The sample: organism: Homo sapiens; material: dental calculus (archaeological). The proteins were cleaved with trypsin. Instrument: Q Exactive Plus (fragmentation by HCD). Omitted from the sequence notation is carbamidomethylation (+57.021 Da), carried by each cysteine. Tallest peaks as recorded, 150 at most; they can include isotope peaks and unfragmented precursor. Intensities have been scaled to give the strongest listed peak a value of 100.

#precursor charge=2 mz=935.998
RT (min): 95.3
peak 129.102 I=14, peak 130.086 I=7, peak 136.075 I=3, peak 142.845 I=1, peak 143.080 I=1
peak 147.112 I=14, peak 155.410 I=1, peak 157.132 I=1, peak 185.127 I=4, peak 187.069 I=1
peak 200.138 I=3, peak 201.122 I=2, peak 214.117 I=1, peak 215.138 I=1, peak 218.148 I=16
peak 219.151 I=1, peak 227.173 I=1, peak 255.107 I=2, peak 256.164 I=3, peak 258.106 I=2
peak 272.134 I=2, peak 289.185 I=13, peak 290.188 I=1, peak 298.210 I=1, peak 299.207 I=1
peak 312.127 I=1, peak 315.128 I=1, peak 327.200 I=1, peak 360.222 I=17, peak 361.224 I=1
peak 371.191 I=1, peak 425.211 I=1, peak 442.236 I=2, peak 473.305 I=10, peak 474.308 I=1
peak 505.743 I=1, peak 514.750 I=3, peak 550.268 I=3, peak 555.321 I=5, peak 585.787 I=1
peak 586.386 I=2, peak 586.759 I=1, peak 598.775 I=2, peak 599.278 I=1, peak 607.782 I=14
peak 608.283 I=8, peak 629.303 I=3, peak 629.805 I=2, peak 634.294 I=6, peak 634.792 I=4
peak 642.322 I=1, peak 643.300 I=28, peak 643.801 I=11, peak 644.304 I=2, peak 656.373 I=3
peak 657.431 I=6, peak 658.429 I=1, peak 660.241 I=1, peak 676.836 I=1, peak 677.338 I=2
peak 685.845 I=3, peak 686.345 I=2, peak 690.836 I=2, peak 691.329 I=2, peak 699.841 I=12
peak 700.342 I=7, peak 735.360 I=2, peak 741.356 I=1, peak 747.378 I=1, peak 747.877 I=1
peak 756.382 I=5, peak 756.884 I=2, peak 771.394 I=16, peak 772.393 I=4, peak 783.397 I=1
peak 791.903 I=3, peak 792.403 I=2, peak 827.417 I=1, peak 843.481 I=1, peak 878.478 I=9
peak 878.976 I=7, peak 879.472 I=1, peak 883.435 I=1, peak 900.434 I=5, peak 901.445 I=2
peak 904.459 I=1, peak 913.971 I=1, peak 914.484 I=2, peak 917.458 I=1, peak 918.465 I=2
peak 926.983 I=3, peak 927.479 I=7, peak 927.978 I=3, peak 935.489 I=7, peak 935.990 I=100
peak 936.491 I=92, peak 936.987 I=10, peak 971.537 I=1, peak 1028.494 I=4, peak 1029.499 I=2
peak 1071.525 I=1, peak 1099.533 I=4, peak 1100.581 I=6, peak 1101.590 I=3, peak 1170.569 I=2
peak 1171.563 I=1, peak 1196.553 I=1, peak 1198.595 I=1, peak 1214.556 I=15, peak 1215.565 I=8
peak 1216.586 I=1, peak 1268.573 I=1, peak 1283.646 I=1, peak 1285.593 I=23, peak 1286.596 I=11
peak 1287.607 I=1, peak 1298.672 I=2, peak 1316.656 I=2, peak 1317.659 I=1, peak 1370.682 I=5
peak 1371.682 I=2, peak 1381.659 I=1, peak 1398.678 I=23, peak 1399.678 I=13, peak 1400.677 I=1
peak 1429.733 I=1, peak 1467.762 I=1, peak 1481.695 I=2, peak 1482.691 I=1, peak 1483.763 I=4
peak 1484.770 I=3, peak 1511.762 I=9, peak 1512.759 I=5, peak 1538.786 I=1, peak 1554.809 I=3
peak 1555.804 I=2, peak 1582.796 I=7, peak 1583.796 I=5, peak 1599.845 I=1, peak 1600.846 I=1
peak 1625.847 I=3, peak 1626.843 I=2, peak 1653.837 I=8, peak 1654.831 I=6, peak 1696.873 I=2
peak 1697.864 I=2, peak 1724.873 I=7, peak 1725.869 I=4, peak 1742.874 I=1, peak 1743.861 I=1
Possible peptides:
#1 DRGLLTDEQADAIIAAAK, 0.99
Modified residues: none; Matched intensity: 92%; Bond coverage: 16 of 17; Measured neutral mass: 1869.981 Da; Order taken from the database: G3-L4
Peak labels: 935.990 is precursor++ | 936.491 is precursor++ iso1 | 643.300 is b(12)++ | 1285.593 is b(12) | 1398.678 is b(13) | 360.222 is y(4) | 771.394 is b(7) | 218.148 is y(2) | 1214.556 is b(11) | 129.102 is y(1)-H2O | 607.782 is b(11)++ | 147.112 is y(1) | 289.185 is y(3) | 1399.678 is b(13) iso1 | 699.841 is b(13)++ | 1286.596 is b(12) iso1 | 643.801 is b(12)++ iso1 | 936.987 is precursor++ iso2 | 473.305 is y(5) | 878.478 is y(17)++ | 1511.762 is b(14) | 1653.837 is b(16) | 608.283 is b(11)++ iso1 | 1215.565 is b(11) iso1 | 700.342 is b(13)++ iso1 | 878.976 is y(17)++ iso1 | 130.086 is y(1)-NH3 | 1582.796 is b(15) | 927.479 is precursor-NH3++ | 1724.873 is b(17) | 1100.581 is y(11) | 1654.831 is b(16) iso1 | 634.294 is b(12)-H2O++ | 657.431 is y(7) | 756.382 is b(14)++ | 1370.682 is a(13) | 900.434 is b(8) | 1583.796 is b(15) iso1 | 555.321 is b(5) | 1512.759 is b(14) iso1 | 1483.763 is a(14) | 1725.869 is b(17) iso1 | 1028.494 is b(9) | 1099.533 is b(10) | 634.792 is b(12)-H2O++ iso1 | 772.393 is b(7) iso1 | 185.127 is internal AI | 926.983 is precursor-H2O++ | 1625.847 is a(16) | 656.373 is b(6) | 927.978 is precursor-NH3++ iso1 | 1554.809 is a(15) | 256.164 is internal IAA | 200.138 is y(2)-H2O | 514.750 is b(9)++ | 550.268 is b(10)++ | 1101.590 is y(11) iso1 | 791.903 is b(15)++ | 1484.770 is a(14) iso1 | 756.884 is b(14)++ iso1 | 442.236 is b(4) | 1696.873 is a(17) | 1626.843 is a(16) iso1 | 272.134 is b(2) | 1371.682 is a(13) iso1 | 690.836 is b(13)-H2O++ | 598.775 is b(11)-H2O++ | 586.386 is y(6) | 901.445 is b(8) iso1 | 792.403 is b(15)++ iso1 | 255.107 is b(2)-NH3 | 201.122 is y(2)-NH3 | 1555.804 is a(15) iso1 | 1316.656 is y(13) | 258.106 is internal EQ | 1029.499 is b(9) iso1 | 1697.864 is a(17) iso1 | 644.304 is b(12)++ iso2 | 215.138 is internal LT | 361.224 is y(4) iso1 | 327.200 is internal IAAA | 599.278 is b(11)-H2O++ iso1 | 227.173 is internal LL | 1599.845 is y(16) | 312.127 is b(3)-NH3 | 747.378 is b(14)-H2O++ | 290.188 is y(3) iso1 | 1381.659 is b(13)-NH3 | 1268.573 is b(12)-NH3 | 298.210 is internal AII | 474.308 is y(5) iso1 | 187.069 is internal AD | 658.429 is y(7) iso1 | 1600.846 is y(16) iso1 | 143.080 is internal AA | 747.877 is b(14)-H2O++ iso1 | 425.211 is b(4)-NH3 | 843.481 is y(9) | 157.132 is internal AI-CO | 1317.659 is y(13) iso1 | 971.537 is y(10) | 219.151 is y(2) iso1 | 505.743 is b(9)-H2O++ | 315.128 is internal QAD | 827.417 is b(16)++ | 1400.677 is b(13) iso2 | 371.191 is internal ADAI | 1196.553 is b(11)-H2O | 1429.733 is y(14) | 214.117 is internal AAA | 879.472 is y(17)++ iso2 | 1287.607 is b(12) iso2 | 1198.595 is y(12)-NH3